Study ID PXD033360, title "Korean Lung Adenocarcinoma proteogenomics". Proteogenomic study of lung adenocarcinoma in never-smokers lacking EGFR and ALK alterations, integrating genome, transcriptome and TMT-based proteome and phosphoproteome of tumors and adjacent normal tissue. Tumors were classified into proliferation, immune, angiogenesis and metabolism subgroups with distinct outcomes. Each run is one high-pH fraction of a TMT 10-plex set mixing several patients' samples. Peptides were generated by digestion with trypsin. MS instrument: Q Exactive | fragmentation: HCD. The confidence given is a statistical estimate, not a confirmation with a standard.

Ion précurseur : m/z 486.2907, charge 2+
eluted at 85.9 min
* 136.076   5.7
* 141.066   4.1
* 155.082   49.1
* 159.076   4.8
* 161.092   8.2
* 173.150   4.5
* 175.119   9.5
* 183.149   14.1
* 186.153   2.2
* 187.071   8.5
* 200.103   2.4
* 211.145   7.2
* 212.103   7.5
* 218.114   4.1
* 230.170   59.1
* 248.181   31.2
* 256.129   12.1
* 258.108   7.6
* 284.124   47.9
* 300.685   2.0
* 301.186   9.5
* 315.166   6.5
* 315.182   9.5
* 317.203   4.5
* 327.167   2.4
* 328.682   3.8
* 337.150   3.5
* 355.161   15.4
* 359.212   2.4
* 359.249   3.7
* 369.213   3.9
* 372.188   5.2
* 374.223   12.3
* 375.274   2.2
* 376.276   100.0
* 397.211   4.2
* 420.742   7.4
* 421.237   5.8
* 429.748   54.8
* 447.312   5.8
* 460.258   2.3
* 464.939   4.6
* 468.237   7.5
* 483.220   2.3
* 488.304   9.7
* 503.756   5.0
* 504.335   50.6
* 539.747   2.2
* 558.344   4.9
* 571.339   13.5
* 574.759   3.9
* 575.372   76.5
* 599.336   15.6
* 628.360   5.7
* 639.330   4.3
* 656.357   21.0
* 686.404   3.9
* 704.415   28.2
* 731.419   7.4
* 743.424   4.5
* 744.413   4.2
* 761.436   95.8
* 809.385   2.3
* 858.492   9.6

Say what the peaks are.
y1 = 376.28, y2 = 504.34, y3 = 575.37, y4 = 704.42, y5 = 761.44, y6 = 858.49, y6²⁺ = 429.75, b2 = 211.15, b4 = 397.21, y1-NH3 = 359.25, y3-NH3 = 558.34, y4-H2O = 686.40, y5-H2O = 743.42, y5-NH3 = 744.41, y6-H2O²⁺ = 420.74, y6-NH3²⁺ = 421.24, a2 = 183.15, a4 = 369.21, int PG = 155.08, int GE-CO = 159.08, int GE = 187.07, int AQ = 200.10, int GEA = 258.11, int PGE = 284.12, int PGEA = 355.16, int PGEAQ = 483.22, whole tag = 230.17

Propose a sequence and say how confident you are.
LPGEAQK[TMT6plex]
Estimated confidence: 99%
Runners-up: nothing close

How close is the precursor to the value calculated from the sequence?
The calculated m/z equals 486.2898; accordingly, the error equals +1.9 ppm.

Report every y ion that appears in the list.
y1, y2, y3, y4, y5 and y6.

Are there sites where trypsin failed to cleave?
The peptide contains none.

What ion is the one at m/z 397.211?
Assignment for m/z 397.211: b4, i.e. the first 4 residues (LPGE), charge 1+.